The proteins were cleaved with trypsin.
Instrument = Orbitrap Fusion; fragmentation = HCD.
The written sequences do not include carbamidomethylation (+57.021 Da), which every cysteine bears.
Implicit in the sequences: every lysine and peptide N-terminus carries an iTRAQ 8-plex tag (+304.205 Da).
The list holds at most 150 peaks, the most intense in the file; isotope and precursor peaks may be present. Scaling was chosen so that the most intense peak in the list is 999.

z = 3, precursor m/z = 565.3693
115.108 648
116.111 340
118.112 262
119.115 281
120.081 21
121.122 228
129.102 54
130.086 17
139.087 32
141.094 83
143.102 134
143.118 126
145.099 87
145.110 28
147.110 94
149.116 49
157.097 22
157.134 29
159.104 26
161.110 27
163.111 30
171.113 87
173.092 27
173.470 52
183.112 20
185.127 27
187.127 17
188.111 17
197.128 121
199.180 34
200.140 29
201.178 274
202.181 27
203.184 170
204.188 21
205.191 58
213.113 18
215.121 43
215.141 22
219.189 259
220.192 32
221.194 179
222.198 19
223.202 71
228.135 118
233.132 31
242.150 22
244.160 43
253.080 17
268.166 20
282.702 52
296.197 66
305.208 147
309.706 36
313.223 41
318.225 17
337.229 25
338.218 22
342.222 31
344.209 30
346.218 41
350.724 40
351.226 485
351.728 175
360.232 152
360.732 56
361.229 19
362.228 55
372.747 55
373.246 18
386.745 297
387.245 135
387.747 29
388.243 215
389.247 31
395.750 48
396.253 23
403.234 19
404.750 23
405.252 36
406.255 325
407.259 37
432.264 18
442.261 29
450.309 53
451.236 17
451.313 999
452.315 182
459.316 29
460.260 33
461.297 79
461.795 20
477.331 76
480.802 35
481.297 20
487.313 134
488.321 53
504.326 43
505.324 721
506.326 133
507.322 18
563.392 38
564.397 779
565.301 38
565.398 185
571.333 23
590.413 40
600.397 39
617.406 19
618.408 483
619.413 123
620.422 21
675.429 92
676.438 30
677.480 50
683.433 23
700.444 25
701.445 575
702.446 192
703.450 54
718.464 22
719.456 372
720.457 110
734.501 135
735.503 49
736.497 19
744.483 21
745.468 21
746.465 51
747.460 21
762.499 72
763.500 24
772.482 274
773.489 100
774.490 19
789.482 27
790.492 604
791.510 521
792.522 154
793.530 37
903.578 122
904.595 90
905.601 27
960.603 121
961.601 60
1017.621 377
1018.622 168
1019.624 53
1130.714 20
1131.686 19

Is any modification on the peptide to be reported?
None.

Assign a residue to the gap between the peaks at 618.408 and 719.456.
A residue mass of 101.048, that of threonine (T), matches the observed gap of 101.048.

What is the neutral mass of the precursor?
1693.086 Da, found by subtracting 1.00728 from the m/z and multiplying the difference by 3.

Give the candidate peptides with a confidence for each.
TVLTALGGILK
Reliability: 99%

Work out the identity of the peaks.
115.108 is reporter; 116.111 is reporter; 118.112 is reporter; 119.115 is reporter; 121.122 is reporter; 143.118 is internal LG-CO; 157.134 is internal AL-CO; 171.113 is internal LG; 173.092 is internal TA; 185.127 is internal AL; 228.135 is internal LGG; 242.150 is internal ALG; 282.702 is y2^2+; 305.208 is whole tag; 406.255 is b1; 407.259 is b1 iso1; 451.313 is y1; 452.315 is y1 iso1; 477.331 is a2; 487.313 is b2-H2O; 488.321 is b2-H2O iso1; 505.324 is b2; 506.326 is b2 iso1; 590.413 is a3; 600.397 is b3-H2O; 618.408 is b3; 619.413 is b3 iso1; 620.422 is b3 iso2; 677.480 is y3; 701.445 is b4-H2O; 702.446 is b4-H2O iso1; 703.450 is b4-H2O iso2; 719.456 is b4; 720.457 is b4 iso1; 734.501 is y4; 735.503 is y4 iso1; 762.499 is a5; 763.500 is a5 iso1; 772.482 is b5-H2O; 773.489 is b5-H2O iso1; 774.490 is b5-H2O iso2; 790.492 is b5; 791.510 is y5; 903.578 is b6; 904.595 is y6; 905.601 is y6 iso1; 960.603 is b7; 961.601 is b7 iso1; 1017.621 is b8; 1018.622 is b8 iso1; 1019.624 is b8 iso2; 1130.714 is b9

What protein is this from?
Myoglobin (MB, P02189), residues 68 to 78 (not unique: other genes encoding it, 4).

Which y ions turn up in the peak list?
y1, y2, y3, y4, y5 and y6.

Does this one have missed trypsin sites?
Zero missed sites.